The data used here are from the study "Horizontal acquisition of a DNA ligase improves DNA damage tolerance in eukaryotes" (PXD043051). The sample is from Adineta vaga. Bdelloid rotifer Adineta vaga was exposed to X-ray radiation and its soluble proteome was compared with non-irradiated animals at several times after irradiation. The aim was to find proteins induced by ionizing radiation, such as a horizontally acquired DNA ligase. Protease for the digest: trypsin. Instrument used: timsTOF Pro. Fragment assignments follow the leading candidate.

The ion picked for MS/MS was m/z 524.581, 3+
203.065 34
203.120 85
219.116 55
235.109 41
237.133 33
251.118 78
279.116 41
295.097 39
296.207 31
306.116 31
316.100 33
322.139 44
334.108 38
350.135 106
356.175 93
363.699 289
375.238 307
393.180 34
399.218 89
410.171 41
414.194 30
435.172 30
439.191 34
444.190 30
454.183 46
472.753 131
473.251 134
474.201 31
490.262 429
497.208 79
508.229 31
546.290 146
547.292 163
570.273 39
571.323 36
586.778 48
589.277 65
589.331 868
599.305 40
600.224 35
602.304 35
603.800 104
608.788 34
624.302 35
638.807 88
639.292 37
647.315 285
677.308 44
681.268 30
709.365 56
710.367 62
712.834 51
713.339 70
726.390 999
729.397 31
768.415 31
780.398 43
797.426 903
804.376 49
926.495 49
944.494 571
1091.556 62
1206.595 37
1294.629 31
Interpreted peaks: y3 375.238, y4 490.262, y5 589.331, y6 726.390, y6^2 363.699, y7 797.426, y7^2 399.218, y8 944.494, y8^2 472.753, y9 1091.556, y9^2 546.290, y10 1206.595, y10^2 603.800, y11^2 647.315, y12^2 712.834, b2 279.116, y5-H2O 571.323, y6-NH3 709.365, y7-NH3 780.398, y11-NH3^2 638.807, a2 251.118, int. SD 203.065, int. HV 237.133, int. MSD 334.108, int. SDF 350.135, int. FAH 356.175, int. DFF 410.171, int. HVDS 439.191, y8^2+i 473.251, y12^2+i 713.339
Peptide call: FMSDFFAHVDSLR
How sure: firm
Mods: none; Formula: C72H102N18O20S; Calculated mass: 1570.7238 Da; Share of listed intensity explained: 80%; Backbone bonds with an ion: 10 of 12; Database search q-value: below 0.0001; Precursor neutral mass: 1570.721 Da